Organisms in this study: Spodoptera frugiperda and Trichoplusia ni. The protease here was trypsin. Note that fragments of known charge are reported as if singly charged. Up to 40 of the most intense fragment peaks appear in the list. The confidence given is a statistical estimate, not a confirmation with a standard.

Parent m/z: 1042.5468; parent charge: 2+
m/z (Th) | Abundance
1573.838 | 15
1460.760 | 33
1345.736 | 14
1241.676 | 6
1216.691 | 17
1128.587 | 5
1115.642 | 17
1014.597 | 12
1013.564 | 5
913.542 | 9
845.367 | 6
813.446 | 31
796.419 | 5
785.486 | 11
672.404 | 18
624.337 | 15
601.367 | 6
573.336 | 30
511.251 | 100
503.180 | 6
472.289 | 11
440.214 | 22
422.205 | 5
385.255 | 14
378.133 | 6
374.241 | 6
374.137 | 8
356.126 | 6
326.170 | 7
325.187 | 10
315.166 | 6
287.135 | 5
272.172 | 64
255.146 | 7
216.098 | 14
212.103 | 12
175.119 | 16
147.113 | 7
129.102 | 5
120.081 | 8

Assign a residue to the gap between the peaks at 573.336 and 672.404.
The gap is 99.068, which matches valine (V), residue mass 99.068.

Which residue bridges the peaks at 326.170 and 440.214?
The two peaks differ by 114.044; this matches asparagine (N), residue mass 114.043.

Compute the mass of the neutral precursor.
Multiplying (m/z − 1.00728) by 2 gives a neutral mass of 2083.079 Da.

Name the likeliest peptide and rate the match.
(-17.03)-QLTNALDETTTQIVTSIPR 0.99

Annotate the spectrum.
175.119 (y1) | 216.098 (TN internal) | 255.146 (y2-NH3) | 272.172 (y2) | 287.135 (TNA internal) | 326.170 (b3) | 385.255 (y3) | 422.205 (b4-H2O) | 440.214 (b4) | 472.289 (y4) | 511.251 (b5) | 573.336 (y5) | 624.337 (b6) | 672.404 (y6) | 785.486 (y7) | 913.542 (y8) | 1014.597 (y9) | 1115.642 (y10) | 1216.691 (y11) | 1345.736 (y12) | 1460.760 (y13) | 1573.838 (y14)

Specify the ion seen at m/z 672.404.
Peak at m/z 672.404, assigned y6: the last 6 residues (VTSIPR), charge 1+.

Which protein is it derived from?
Conserved oligomeric Golgi complex subunit 7 (LOC118278669, A0A9R0F2I9, Spodoptera frugiperda), residues 46 to 64 (shared; other genes: 2).

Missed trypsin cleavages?
No.

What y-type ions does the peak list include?
y1, y2, y3, y4, y5, y6, y7, y8, y9, y10, y11, y12, y13 and y14.